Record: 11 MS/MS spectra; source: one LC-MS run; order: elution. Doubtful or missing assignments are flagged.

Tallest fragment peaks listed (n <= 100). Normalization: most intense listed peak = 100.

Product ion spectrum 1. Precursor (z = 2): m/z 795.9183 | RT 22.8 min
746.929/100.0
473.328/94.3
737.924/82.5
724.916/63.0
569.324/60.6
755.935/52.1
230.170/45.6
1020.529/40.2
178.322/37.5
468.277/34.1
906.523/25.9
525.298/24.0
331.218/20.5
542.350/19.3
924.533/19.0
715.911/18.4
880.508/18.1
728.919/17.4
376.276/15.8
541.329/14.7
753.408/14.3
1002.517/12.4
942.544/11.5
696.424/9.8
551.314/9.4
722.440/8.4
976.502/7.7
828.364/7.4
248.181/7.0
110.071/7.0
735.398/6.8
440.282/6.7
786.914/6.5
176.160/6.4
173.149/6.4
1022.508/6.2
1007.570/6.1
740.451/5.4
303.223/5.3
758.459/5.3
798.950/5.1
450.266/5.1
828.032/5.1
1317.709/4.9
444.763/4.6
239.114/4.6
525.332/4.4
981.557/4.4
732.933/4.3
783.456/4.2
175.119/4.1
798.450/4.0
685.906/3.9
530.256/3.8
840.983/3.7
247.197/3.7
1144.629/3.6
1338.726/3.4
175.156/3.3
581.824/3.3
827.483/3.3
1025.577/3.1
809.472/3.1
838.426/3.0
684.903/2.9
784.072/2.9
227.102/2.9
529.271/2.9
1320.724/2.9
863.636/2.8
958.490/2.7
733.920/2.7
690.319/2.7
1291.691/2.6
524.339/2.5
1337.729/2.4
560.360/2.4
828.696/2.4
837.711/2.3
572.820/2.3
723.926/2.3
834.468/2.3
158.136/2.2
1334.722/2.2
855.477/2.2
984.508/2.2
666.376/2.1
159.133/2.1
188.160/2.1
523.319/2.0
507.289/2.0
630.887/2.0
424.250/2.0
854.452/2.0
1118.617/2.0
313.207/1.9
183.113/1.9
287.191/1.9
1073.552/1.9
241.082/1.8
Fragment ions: 376.28 [y(1)], 473.33 [y(2)], 838.43 [y(5)], 1022.51 [y(7)], 331.22 [b(1)], 468.28 [b(2)], 569.32 [b(3)], 666.38 [b(4)], 753.41 [b(5)], 542.35 [y(3)-98], 740.45 [y(5)-98], 827.48 [y(6)-98], 924.53 [y(7)-98], 1025.58 [y(8)-98], 581.82 [y(9)-98(2+)], 450.27 [b(2)-18], 551.31 [b(3)-18], 735.40 [b(5)-18], 1020.53 [b(8)-98], 303.22 [a(1)], 440.28 [a(2)], 541.33 [a(3)], 746.93 [parent-98(2+)], 786.91 [parent-18(2+)], 239.11 [internal HT], 110.07 [imm. H], 230.17 [tag ion]
What it could be:
1. (+229.16)-THTPSPTS(+79.97)PK(+229.16), 75%
2. (+229.16)-THTPSPT(+79.97)SPK(+229.16), 20%
These differ only in where the modification sits.

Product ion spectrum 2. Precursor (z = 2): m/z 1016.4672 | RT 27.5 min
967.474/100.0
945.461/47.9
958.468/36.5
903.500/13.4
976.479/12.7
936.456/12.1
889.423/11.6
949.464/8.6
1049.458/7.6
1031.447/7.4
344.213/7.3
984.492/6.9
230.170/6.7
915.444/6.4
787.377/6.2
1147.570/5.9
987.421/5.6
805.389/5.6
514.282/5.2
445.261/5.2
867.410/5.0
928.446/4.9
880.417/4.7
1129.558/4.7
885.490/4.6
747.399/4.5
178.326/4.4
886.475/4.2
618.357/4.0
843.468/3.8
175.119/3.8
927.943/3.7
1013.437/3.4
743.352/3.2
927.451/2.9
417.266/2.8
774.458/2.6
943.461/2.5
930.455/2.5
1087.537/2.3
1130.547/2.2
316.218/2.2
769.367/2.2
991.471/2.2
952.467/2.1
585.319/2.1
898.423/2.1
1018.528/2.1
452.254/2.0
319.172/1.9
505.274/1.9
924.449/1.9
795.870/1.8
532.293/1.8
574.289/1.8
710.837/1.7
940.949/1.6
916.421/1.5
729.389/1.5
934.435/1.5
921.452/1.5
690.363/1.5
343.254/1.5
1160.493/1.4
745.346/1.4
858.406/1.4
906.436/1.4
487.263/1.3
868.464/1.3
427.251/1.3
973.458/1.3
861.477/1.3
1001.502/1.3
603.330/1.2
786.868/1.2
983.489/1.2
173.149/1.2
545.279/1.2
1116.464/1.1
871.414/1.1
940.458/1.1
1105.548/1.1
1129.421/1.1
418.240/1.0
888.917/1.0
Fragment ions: 175.12 [y(1)], 319.17 [y(3)], 418.24 [y(4)], 505.27 [y(5)], 618.36 [y(6)], 774.46 [y(7)], 903.50 [y(8)], 452.25 [y(8)(2+)], 1018.53 [y(9)], 1147.57 [y(10)], 574.29 [y(10)(2+)], 344.21 [b(1)], 445.26 [b(2)], 532.29 [b(3)], 603.33 [b(4)], 1129.42 [b(8)], 487.26 [y(5)-18], 885.49 [y(8)-18], 886.48 [y(8)-17], 1001.50 [y(9)-17], 1129.56 [y(10)-18], 1130.55 [y(10)-17], 745.35 [y(14)-98(2+)], 795.87 [y(15)-98(2+)], 427.25 [b(2)-18], 514.28 [b(3)-18], 585.32 [b(4)-18], 787.38 [b(6)-98], 916.42 [b(7)-98], 1031.45 [b(8)-98], 1160.49 [b(9)-98], 880.42 [b(15)-98(2+)], 316.22 [a(1)], 417.27 [a(2)], 967.47 [parent-98(2+)], 230.17 [tag ion]
What it could be:
1. (+229.16)-NTSAS(+79.97)DEDERLSVGSR, 95%
Cleavages seen: 13 of 15

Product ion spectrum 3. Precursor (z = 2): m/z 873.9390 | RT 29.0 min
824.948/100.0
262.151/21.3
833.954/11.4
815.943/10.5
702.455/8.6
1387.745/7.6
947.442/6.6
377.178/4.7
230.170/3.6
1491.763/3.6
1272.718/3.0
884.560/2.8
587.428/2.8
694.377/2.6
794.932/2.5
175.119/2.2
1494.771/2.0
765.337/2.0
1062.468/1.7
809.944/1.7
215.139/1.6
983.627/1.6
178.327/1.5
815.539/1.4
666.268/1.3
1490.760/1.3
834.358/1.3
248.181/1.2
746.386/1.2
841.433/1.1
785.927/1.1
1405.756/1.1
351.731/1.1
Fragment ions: 175.12 [y(1)], 262.15 [y(2)], 377.18 [y(3)], 666.27 [y(6)], 765.34 [y(7)], 587.43 [b(1)], 702.46 [b(2)], 815.54 [b(3)], 834.36 [y(8)-98], 947.44 [y(9)-98], 1062.47 [y(10)-98], 884.56 [b(4)-98], 983.63 [b(5)-98], 1272.72 [b(8)-98], 1387.75 [b(9)-98], 694.38 [b(9)-98(2+)], 824.95 [parent-98(2+)], 230.17 [tag ion]
What it could be:
1. (+229.16)-K(+229.16)DLS(+79.97)VSSDDSR, 99%
Cleavages seen: 8 of 10

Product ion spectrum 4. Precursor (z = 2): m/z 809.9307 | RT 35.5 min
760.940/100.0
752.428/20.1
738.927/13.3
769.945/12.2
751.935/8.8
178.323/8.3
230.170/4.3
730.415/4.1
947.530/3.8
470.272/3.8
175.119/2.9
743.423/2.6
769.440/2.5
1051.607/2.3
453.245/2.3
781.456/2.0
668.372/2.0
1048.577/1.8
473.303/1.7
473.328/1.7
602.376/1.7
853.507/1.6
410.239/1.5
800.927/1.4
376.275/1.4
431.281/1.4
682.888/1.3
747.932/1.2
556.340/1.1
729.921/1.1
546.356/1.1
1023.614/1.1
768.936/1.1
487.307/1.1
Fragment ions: 175.12 [y(1)], 470.27 [y(4)], 668.37 [y(6)], 781.46 [y(7)], 473.30 [b(2)], 453.25 [y(4)-17], 947.53 [y(9)-18], 1048.58 [y(10)-98], 556.34 [b(3)-98], 853.51 [b(6)-98], 1051.61 [b(8)-98], 760.94 [parent-98(2+)], 800.93 [parent-18(2+)], 230.17 [tag ion]
What it could be:
1. (+229.16)-SRT(+79.97)PSLPTPPTR, 60%
2. (+229.16)-SRTPS(+79.97)LPTPPTR, 35%
These differ only in where the modification sits.

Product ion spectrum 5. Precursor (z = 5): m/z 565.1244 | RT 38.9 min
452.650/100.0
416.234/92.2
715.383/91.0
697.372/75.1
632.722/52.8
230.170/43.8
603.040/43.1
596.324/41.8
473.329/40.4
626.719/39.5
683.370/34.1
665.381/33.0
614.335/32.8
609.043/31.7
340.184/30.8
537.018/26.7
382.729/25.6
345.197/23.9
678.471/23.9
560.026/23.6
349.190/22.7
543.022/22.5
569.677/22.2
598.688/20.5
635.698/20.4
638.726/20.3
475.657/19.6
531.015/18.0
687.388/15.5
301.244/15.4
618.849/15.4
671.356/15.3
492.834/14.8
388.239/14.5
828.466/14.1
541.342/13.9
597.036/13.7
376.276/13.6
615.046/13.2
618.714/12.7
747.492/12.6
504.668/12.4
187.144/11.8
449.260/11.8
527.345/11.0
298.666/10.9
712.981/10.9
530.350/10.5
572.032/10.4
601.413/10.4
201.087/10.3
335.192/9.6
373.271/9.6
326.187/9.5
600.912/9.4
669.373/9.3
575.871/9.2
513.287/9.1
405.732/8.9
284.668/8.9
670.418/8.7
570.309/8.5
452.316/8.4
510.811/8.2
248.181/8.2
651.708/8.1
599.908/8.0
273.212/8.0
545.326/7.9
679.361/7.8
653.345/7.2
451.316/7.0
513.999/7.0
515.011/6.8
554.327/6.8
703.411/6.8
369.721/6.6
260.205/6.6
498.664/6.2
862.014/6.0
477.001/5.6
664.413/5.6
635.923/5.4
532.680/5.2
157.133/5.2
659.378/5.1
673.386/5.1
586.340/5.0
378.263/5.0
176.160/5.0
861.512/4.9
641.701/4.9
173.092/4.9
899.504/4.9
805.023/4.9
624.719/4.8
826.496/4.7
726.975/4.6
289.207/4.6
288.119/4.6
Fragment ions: 376.28 [y(1)], 473.33 [y(2)], 451.32 [y(4)(2+)], 678.47 [y(6)(2+)], 452.65 [y(6)(3+)], 569.68 [y(9)(3+)], 598.69 [y(10)(3+)], 641.70 [y(11)(3+)], 665.38 [y(12)(3+)], 345.20 [b(1)], 416.23 [b(2)], 513.29 [b(3)], 614.34 [b(4)], 715.38 [b(5)], 828.47 [b(6)], 899.50 [b(7)], 712.98 [y(7)-98(2+)], 805.02 [y(9)-98(2+)], 596.32 [b(4)-18], 697.37 [b(5)-18], 388.24 [a(2)], 586.34 [a(4)], 687.39 [a(5)], 173.09 [internal AE-28], 201.09 [internal AE], 288.12 [internal AES], 230.17 [tag ion]
What it could be:
1. (+229.16)-DAPTTLAESPSS(+79.97)PK(+229.16)K(+229.16)APK(+229.16), 80%
2. (+229.16)-DAPTTLAES(+79.97)PSSPK(+229.16)K(+229.16)APK(+229.16), 10%
These differ only in where the modification sits.

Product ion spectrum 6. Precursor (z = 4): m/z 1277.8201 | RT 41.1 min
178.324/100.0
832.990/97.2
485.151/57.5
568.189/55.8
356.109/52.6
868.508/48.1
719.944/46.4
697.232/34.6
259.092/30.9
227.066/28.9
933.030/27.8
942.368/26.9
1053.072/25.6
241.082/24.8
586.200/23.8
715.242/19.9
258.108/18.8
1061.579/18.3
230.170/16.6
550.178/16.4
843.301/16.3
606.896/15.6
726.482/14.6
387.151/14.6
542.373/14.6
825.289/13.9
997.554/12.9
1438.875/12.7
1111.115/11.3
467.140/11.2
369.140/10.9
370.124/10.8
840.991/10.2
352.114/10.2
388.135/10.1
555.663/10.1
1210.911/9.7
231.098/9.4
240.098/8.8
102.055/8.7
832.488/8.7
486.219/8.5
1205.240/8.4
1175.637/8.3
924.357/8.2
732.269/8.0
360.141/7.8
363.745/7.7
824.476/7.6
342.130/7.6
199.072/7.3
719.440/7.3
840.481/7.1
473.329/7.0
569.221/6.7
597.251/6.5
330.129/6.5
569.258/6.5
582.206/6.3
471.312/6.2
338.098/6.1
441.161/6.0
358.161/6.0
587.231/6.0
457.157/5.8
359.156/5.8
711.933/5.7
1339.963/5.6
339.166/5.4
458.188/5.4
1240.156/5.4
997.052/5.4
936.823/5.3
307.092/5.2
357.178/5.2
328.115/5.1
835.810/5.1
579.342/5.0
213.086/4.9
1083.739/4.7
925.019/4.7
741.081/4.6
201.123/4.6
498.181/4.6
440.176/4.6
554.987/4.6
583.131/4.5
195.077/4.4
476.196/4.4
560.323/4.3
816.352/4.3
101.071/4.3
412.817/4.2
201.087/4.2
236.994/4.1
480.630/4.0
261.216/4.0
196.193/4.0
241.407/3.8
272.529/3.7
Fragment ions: 473.33 [y(2)], 726.48 [y(4)], 363.75 [y(4)(2+)], 1083.74 [y(5)], 542.37 [y(5)(2+)], 606.90 [y(6)(2+)], 1438.88 [y(8)], 719.94 [y(8)(2+)], 832.99 [y(10)(2+)], 555.66 [y(10)(3+)], 868.51 [y(11)(2+)], 579.34 [y(11)(3+)], 933.03 [y(12)(2+)], 997.55 [y(13)(2+)], 1061.58 [y(14)(2+)], 1111.12 [y(15)(2+)], 741.08 [y(15)(3+)], 1175.64 [y(16)(2+)], 1240.16 [y(17)(2+)], 824.48 [y(10)-17(2+)], 1053.07 [y(14)-17(2+)], 213.09 [b(2)-64], 328.12 [b(3)-64], 457.16 [b(4)-64], 586.20 [b(5)-64], 330.13 [internal EEA], 339.17 [internal EQV-18], 342.13 [internal EET-18], 357.18 [internal EQV], 358.16 [internal VEE], 359.16 [internal TEQ], 360.14 [internal EET], 369.14 [internal EEQ-18], 370.12 [internal EEE-18], 387.15 [internal EEQ], 388.14 [internal EEE], 458.19 [internal EEAQ], 486.22 [internal EQVE], 101.07 [imm. Q], 102.06 [imm. E], 230.17 [tag ion]
What it could be:
1. (+42.01)-M(+15.99)SDEETEQVEEQYEEEEEAQEEEVQEEAPEPEEK(+229.16)PRPK(+229.16), 90%
Cleavages seen: 13 of 37

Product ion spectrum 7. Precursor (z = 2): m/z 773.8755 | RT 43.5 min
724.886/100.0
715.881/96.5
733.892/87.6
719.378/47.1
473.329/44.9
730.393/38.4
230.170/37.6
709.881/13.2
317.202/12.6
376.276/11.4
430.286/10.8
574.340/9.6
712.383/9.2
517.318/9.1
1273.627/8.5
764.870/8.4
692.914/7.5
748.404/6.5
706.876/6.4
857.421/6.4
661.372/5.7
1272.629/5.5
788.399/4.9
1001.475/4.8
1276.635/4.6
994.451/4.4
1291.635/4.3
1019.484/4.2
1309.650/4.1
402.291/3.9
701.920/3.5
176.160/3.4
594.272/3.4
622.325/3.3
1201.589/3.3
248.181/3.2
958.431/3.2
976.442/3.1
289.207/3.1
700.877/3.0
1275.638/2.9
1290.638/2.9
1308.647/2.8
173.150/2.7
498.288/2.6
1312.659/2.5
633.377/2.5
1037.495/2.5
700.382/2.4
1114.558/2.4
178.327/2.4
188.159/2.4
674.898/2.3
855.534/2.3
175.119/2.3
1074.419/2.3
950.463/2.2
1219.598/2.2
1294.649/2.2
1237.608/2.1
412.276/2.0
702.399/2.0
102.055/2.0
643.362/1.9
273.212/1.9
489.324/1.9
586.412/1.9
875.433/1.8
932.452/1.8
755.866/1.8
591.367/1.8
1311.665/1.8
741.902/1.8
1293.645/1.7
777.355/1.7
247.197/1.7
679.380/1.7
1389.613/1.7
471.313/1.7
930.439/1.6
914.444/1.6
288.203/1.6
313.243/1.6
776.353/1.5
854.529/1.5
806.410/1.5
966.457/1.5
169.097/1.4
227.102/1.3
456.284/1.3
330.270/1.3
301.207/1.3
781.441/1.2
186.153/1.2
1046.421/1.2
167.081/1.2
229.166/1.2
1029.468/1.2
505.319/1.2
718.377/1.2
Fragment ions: 376.28 [y(1)], 473.33 [y(2)], 622.33 [y(3)], 719.38 [y(4)], 317.20 [b(1)], 430.29 [b(2)], 517.32 [b(3)], 574.34 [b(4)], 661.37 [b(5)], 1074.42 [b(8)], 788.40 [y(5)-98], 875.43 [y(6)-98], 932.45 [y(7)-98], 1019.48 [y(8)-98], 412.28 [b(2)-18], 643.36 [b(5)-18], 730.39 [b(6)-98], 976.44 [b(8)-98], 289.21 [a(1)], 402.29 [a(2)], 489.32 [a(3)], 633.38 [a(5)], 1046.42 [a(8)], 724.89 [parent-98(2+)], 764.87 [parent-18(2+)], 230.17 [tag ion]
What it could be:
1. (+229.16)-SLSGSS(+79.97)PC(+45.99)PK(+229.16), 95%
Cleavages seen: 9 of 9

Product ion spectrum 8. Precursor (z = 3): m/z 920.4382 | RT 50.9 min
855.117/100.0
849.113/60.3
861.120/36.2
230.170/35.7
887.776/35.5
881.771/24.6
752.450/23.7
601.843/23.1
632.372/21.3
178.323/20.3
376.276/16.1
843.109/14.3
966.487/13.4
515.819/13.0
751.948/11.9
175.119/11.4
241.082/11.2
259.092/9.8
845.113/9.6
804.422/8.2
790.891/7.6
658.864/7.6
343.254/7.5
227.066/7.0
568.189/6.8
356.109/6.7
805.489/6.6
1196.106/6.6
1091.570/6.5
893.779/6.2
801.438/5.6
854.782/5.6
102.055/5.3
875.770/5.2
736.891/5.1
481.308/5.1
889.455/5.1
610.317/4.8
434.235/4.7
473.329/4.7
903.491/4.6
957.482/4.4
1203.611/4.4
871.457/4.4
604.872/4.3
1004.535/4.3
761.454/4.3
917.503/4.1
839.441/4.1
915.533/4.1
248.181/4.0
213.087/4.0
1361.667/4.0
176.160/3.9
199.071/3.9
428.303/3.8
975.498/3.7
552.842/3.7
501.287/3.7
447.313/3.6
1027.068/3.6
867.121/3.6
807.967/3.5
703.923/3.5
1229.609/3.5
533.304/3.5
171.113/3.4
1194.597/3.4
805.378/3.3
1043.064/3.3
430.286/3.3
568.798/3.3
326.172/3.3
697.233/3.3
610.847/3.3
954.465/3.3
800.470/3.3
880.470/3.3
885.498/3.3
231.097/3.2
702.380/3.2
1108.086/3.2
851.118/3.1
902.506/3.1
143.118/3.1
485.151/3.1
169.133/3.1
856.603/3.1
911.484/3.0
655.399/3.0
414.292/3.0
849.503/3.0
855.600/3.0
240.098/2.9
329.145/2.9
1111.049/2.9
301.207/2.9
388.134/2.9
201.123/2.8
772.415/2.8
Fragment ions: 175.12 [y(1)], 434.24 [y(4)], 533.30 [y(5)], 632.37 [y(6)], 804.42 [y(8)], 917.50 [y(9)], 1004.54 [y(10)], 1091.57 [y(11)], 343.25 [b(1)], 430.29 [b(2)], 481.31 [b(5)(2+)], 1361.67 [y(14)-98], 515.82 [b(6)-98(2+)], 601.84 [b(8)-98(2+)], 658.86 [b(9)-98(2+)], 702.38 [b(10)-98(2+)], 887.78 [parent-98(3+)], 230.17 [tag ion]
What it could be:
1. (+229.16)-LSSSK(+229.16)S(+79.97)GDNSS(+79.97)SSLGDVVTGTR, 80%
2. (+229.16)-LSS(+79.97)SK(+229.16)SGDNSS(+79.97)SSLGDVVTGTR, 5%
3. (+229.16)-LSSSK(+229.16)S(+79.97)GDNS(+79.97)SSSLGDVVTGTR, 5%
These differ only in where the modification sits.

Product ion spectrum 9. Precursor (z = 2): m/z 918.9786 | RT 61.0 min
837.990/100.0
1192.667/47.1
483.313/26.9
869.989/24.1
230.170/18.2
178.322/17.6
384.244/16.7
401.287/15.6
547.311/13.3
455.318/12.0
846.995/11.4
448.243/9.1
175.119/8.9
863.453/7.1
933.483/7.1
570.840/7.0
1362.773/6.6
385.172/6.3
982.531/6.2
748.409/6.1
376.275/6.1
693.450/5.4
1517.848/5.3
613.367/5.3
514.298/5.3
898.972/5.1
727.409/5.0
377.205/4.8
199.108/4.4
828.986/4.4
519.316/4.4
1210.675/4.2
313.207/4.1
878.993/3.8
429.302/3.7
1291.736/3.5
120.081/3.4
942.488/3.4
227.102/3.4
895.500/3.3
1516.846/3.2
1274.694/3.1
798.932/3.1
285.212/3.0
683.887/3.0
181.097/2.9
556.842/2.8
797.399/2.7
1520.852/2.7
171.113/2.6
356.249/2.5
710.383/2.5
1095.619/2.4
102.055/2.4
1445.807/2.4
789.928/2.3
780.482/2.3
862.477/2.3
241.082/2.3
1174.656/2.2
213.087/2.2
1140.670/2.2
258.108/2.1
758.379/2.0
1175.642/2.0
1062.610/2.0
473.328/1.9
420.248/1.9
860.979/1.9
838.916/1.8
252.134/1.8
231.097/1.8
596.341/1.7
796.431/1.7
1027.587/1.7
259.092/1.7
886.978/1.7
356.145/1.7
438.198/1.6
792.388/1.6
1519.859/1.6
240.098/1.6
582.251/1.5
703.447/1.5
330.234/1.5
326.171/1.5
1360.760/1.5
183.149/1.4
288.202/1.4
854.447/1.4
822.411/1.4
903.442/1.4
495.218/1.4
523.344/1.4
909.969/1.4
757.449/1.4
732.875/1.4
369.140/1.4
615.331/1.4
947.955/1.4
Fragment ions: 175.12 [y(1)], 288.20 [y(2)], 401.29 [y(3)], 613.37 [y(5)], 727.41 [y(6)], 377.21 [b(1)], 448.24 [b(2)], 547.31 [b(3)], 757.45 [b(5)], 596.34 [y(5)-17], 710.38 [y(6)-17], 796.43 [y(7)-98], 895.50 [y(8)-98], 982.53 [y(9)-98], 1095.62 [y(10)-98], 1192.67 [y(11)-98], 1291.74 [y(12)-98], 1362.77 [y(13)-98], 384.24 [b(2)-64], 483.31 [b(3)-64], 693.45 [b(5)-64], 780.48 [b(6)-64], 420.25 [a(2)], 519.32 [a(3)], 869.99 [parent-98(2+)], 886.98 [parent-64(2+)], 909.97 [parent-18(2+)], 326.17 [internal PDL], 230.17 [tag ion]
What it could be:
1. (+229.16)-M(+15.99)AVPISVS(+79.97)NPDLLR, 95%
2. (+229.16)-M(+15.99)AVPIS(+79.97)VSNPDLLR, 5%
These differ only in where the modification sits.
Cleavages seen: 9 of 13

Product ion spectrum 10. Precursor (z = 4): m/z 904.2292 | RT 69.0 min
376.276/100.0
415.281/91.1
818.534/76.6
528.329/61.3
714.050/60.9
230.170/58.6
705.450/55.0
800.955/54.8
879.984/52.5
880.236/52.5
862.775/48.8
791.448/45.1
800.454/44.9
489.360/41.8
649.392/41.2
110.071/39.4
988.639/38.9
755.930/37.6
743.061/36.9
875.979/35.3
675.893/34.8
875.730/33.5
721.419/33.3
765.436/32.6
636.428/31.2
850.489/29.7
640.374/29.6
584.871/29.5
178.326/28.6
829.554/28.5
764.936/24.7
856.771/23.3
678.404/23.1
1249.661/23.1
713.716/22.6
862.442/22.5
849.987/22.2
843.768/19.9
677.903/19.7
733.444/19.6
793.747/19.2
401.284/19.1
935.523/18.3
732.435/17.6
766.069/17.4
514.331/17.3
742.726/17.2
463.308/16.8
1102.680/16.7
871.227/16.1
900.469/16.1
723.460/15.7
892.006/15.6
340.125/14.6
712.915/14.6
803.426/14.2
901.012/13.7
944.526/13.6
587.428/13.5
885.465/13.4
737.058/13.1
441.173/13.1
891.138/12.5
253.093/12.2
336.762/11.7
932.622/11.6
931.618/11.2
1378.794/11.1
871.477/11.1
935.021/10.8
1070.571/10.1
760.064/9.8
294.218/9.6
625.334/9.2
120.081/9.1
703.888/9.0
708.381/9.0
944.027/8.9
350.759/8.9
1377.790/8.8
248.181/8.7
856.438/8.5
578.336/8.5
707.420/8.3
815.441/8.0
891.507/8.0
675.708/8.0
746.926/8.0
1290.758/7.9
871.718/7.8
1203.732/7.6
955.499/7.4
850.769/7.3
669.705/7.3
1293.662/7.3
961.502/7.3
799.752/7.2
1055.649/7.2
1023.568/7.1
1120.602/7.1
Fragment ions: 376.28 [y(1)], 489.36 [y(2)], 636.43 [y(3)], 803.43 [y(4)], 587.43 [b(1)], 294.22 [b(1)(2+)], 350.76 [b(2)(2+)], 829.55 [b(3)], 415.28 [b(3)(2+)], 1055.65 [b(5)], 528.33 [b(5)(2+)], 584.87 [b(6)(2+)], 649.39 [b(7)(2+)], 677.90 [b(8)(2+)], 721.42 [b(9)(2+)], 764.94 [b(10)(2+)], 800.45 [b(11)(2+)], 849.99 [b(12)(2+)], 944.03 [b(14)(2+)], 713.72 [b(16)(3+)], 742.73 [b(17)(3+)], 862.44 [b(21)(3+)], 705.45 [y(4)-98], 818.53 [y(5)-98], 931.62 [y(6)-98], 988.64 [y(7)-98], 1102.68 [y(8)-98], 1203.73 [y(9)-98], 1290.76 [y(10)-98], 1377.79 [y(11)-98], 815.44 [y(13)-98(2+)], 755.93 [b(10)-18(2+)], 791.45 [b(11)-18(2+)], 891.51 [b(13)-18(2+)], 892.01 [b(13)-17(2+)], 935.02 [b(14)-18(2+)], 253.09 [internal HD], 340.13 [internal SHD], 441.17 [internal TSHD], 110.07 [imm. H], 120.08 [imm. F], 230.17 [tag ion], 678.40 [b(8)(2+)+i], 743.06 [b(17)(3+)+i], 765.44 [b(10)(2+)+i], 800.96 [b(11)(2+)+i], 850.49 [b(12)(2+)+i], 862.78 [b(21)(3+)+i], 932.62 [y(6)-98+i], 935.52 [b(14)-18(2+)+i], 944.53 [b(14)(2+)+i], 1378.79 [y(11)-98+i]
What it could be:
1. (+229.16)-K(+229.16)IEPELEGSSAVTSHDSSTNGLIS(+79.97)FIK(+229.16), 99%
Cleavages seen: 19 of 26

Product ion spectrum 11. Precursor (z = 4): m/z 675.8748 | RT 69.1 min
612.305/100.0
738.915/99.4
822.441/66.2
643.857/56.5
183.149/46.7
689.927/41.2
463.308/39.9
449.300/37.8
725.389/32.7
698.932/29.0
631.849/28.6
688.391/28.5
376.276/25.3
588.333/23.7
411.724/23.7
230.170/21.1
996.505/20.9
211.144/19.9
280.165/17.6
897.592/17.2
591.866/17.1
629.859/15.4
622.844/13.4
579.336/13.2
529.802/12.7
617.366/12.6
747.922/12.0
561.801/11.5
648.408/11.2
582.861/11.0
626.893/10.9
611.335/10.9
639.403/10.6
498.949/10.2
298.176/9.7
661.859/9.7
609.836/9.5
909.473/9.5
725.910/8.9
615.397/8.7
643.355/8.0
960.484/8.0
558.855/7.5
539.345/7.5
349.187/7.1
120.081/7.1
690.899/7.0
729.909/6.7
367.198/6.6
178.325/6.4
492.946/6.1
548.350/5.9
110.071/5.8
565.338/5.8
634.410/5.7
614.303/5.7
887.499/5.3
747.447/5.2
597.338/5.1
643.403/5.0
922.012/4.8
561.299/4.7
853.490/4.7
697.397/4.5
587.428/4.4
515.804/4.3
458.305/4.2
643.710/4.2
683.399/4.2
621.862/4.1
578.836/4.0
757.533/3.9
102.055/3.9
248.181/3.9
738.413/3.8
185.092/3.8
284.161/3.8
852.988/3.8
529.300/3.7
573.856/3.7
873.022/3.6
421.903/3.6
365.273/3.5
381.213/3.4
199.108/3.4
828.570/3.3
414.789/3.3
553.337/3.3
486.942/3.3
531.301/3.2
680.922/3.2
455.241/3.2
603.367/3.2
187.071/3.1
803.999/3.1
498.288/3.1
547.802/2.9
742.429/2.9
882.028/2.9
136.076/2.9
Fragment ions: 376.28 [y(1)], 463.31 [y(2)], 612.31 [y(3)], 725.39 [y(4)], 822.44 [y(5)], 411.72 [y(5)(2+)], 909.47 [y(6)], 455.24 [y(6)(2+)], 996.51 [y(7)], 587.43 [b(1)], 757.53 [b(3)], 828.57 [b(4)], 414.79 [b(4)(2+)], 498.29 [b(5)(2+)], 597.34 [b(7)(2+)], 697.40 [b(9)(2+)], 747.92 [b(10)(2+)], 852.99 [b(12)(2+)], 897.59 [b(5)-98], 449.30 [b(5)-98(2+)], 548.35 [b(7)-98(2+)], 588.33 [b(7)-18(2+)], 591.87 [b(8)-98(2+)], 631.85 [b(8)-18(2+)], 648.41 [b(9)-98(2+)], 688.39 [b(9)-18(2+)], 698.93 [b(10)-98(2+)], 738.92 [b(10)-18(2+)], 804.00 [b(12)-98(2+)], 887.50 [b(13)-18(2+)], 183.15 [internal PI-28], 185.09 [internal SP], 199.11 [internal PT], 211.14 [internal PI], 280.17 [internal PIS-18], 298.18 [internal PIS], 230.17 [tag ion], 853.49 [b(12)(2+)+i]
What it could be:
1. (+229.16)-K(+229.16)GLAS(+79.97)PTSITPISSPLC(+45.99)SK(+229.16), 99%
Cleavages seen: 14 of 18

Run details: The sample was taken from Mus musculus. Protease for the digest: trypsin. The instrument was Orbitrap Fusion Lumos.